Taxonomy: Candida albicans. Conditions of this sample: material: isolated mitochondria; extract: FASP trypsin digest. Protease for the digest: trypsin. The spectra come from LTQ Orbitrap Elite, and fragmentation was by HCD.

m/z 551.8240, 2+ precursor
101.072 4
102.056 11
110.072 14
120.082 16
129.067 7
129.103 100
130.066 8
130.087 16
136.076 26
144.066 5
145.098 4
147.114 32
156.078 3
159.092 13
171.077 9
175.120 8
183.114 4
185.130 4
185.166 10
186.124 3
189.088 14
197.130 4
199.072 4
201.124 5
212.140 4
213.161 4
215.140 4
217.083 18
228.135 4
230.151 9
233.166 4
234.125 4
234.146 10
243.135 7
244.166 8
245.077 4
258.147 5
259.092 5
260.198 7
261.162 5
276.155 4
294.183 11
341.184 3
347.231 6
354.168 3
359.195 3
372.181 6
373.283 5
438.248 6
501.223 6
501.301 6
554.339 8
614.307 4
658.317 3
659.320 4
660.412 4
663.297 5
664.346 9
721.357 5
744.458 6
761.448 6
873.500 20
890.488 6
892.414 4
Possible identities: {"TKEEIELLK": "near certain, 99%"}
Mods: none
Monoisotopic mass: 1101.6281 Da
Mass error: +4.8 ppm
Explained intensity: 39%
Bond coverage: 6 of 8
Species: Candida albicans
Measured neutral mass: 1101.633 Da
Residues the ladder does not order: E4-E6
Peak annotations: y1 +K 147.114; y2 +L 260.198; y3 +L 373.283; y6 +EIE 744.458; y7 +E 873.500; y8^2+ +K 501.301; b2 +TK 230.151; b3 +E 359.195; y1-H2O 129.103; y1-NH3 130.087; b2-H2O 212.140; b3-H2O 341.184; immonium E 102.056